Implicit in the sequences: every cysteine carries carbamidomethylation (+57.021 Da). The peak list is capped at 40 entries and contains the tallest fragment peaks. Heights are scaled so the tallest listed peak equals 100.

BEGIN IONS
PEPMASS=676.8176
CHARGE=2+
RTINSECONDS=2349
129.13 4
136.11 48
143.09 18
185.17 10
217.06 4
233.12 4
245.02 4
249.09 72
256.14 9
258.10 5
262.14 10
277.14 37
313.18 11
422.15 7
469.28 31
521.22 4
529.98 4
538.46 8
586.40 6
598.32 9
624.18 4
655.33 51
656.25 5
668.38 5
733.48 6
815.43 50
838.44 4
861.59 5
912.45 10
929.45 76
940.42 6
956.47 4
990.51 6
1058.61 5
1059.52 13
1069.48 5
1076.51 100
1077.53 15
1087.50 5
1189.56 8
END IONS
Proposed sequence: YLFNCGEGVQR(+10.01)
Probability: 0.99
Modified residues: a heavy SILAC label on R11
Formula: C52[13C]6H87N13[15N]4O18S
Precursor error: -0.9 ppm
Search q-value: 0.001
Source protein: Zinc phosphodiesterase ELAC protein 2 (ELAC2, Q9BQ52)
Precursor neutral mass: 1351.621 Da
Residues whose order the peaks leave open: G8-V9
Annotation: 185.17 [y1+], 249.09 [a2+], 277.14 [b2+], 313.18 [y2+], 469.28 [y4+], 521.22 [b4-NH3+], 586.40 [y10-H2O++], 598.32 [y5+], 655.33 [y6+], 656.25 [y6+ isotope], 815.43 [y7+], 912.45 [y8-NH3+], 929.45 [y8+], 1058.61 [y9-H2O+], 1059.52 [y9-NH3+], 1076.51 [y9+], 1077.53 [y9+ isotope], 1189.56 [y10+]

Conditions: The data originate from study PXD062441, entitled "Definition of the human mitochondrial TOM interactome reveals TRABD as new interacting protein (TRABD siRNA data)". This one is from Homo sapiens. Experimental condition: strain: HEK293 Flp-In T-REx; material: whole cell lysate; medium: SILAC DMEM high glucose with 10% dialyzed FBS; time: 72 h after siRNA transfection; silac mix: TRABD siRNA versus non-targeting siRNA. Enzymatic digestion was performed using trypsin. For these measurements the instrument was Orbitrap Ascend and fragmentation was done by HCD. MS2 resolution: low (0.5 m/z tolerance).